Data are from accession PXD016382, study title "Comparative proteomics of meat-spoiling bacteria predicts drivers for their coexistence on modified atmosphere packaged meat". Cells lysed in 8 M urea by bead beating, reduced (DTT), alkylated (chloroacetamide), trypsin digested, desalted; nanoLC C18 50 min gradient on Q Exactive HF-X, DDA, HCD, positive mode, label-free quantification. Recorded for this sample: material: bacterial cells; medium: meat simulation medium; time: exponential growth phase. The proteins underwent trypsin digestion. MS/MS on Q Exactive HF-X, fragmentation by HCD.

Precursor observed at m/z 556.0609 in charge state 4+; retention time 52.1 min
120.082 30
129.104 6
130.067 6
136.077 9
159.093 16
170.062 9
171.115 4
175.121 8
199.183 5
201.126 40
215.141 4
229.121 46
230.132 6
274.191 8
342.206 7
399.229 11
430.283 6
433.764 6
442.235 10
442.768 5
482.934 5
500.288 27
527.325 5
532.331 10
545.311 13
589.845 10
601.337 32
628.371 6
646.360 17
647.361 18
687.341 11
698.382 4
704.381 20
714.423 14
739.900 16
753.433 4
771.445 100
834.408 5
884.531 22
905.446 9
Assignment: no peptide assigned
Measured neutral mass: 2220.214 Da